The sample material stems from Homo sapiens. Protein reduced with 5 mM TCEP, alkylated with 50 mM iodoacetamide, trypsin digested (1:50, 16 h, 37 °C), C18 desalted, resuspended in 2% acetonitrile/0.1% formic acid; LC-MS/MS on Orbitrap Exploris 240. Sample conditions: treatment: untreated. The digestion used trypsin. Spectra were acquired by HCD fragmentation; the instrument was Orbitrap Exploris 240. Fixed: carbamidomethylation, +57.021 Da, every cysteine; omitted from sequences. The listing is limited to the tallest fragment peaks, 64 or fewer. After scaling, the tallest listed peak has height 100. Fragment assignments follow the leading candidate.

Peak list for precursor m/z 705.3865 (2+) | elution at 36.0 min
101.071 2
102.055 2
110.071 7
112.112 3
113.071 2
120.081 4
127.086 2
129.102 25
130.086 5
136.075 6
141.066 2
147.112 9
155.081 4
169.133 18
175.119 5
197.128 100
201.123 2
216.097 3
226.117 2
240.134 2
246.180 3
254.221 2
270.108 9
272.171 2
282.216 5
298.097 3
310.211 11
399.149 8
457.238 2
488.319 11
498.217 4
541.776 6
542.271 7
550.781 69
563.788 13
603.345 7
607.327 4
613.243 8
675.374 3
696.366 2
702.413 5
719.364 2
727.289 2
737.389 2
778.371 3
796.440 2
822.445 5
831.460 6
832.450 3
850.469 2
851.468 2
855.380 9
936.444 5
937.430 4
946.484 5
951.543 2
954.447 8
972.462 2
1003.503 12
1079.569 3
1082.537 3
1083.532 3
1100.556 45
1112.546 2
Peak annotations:
mz,ion
102.055,immonium E
112.112,a1
127.086,int. PG-CO
129.102,y1-H2O
130.086,y1-NH3
147.112,y1
155.081,int. PG
169.133,a2
197.128,b2
246.180,y2
270.108,int. PGD
282.216,a3
310.211,b3
399.149,int. PGDE
457.238,int. VDNK
488.319,y4
498.217,int. PGDEV
541.776,y10-H2O(2+)
542.271,y10-NH3(2+)
550.781,y10(2+)
603.345,y5
607.327,y11(2+)
613.243,int. PGDEVD
702.413,y6
831.460,y7
946.484,y8
1003.503,y9
1082.537,y10-H2O
1083.532,y10-NH3
1100.556,y10
Proposed sequence: [Delta:H(2)C(2)]-LGLPGDEVDNKVK
ID confidence: good, 85%
Close rivals: n/a
Bonds covered: 10 of 12; Source protein: DNA-dependent protein kinase catalytic subunit (PRKDC, P78527); Position in protein: 2705-2717; Protein's organism: Homo sapiens; Observed mass: 1408.758 Da; Residues whose order the peaks leave open: L1-G2, N10-K11